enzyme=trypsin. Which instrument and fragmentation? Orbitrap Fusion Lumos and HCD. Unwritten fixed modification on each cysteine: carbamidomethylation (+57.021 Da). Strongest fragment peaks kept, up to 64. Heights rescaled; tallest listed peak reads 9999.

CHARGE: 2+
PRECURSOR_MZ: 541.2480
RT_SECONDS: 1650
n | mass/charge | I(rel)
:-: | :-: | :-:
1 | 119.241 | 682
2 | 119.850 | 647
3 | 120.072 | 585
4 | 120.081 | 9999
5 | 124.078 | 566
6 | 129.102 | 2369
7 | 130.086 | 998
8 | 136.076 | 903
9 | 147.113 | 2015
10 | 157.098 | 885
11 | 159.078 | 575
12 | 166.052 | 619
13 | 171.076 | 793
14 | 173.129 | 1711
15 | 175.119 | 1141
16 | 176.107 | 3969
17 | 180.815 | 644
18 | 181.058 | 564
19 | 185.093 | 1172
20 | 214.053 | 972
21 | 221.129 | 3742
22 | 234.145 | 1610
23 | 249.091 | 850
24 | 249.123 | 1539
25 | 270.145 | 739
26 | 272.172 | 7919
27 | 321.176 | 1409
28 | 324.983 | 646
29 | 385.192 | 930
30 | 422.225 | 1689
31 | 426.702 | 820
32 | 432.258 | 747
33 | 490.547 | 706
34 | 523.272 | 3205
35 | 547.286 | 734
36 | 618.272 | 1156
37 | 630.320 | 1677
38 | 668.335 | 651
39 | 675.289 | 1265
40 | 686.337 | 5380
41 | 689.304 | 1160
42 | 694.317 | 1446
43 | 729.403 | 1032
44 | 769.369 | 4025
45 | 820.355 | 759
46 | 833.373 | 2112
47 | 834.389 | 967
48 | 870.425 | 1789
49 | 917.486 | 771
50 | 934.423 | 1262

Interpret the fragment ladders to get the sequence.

Precursor: m/z 541.2480; charge: 2+; neutral mass: 1080.481 Da.

y series, read from the C-terminus, beginning at water plus a proton (19.018):
y1 147.113: +128.095 = K
y2 234.145: +87.032 = S
y3 321.176: +87.031 = S
y4 422.225: +101.049 = T
y5 523.272: +101.047 = T
y6 686.337: +163.065 = Y
y7 833.373: +147.036 = M(+15.99)
y8 934.423: +101.050 = T
The gap from the last y ion to the whole peptide (MH+) is 147.07, which corresponds to F

The matched peptide reads FTM(ox)YTTSSK and has a calculated mass of 1080.480 Da.

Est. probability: 0.99
Fragment annotation: [(120.081, "F immonium"), (686.337, "y6"), (769.369, "y7-CH4SO"), (221.129, "a2"), (523.272, "y5"), (129.102, "y1-H2O"), (833.373, "y7"), (147.113, "y1"), (870.425, "y8-CH4SO"), (422.225, "y4"), (234.145, "y2"), (249.123, "b2"), (321.176, "y3"), (934.423, "y8"), (130.086, "y1-NH3"), (136.076, "Y immonium"), (249.091, "internal TM(ox)")]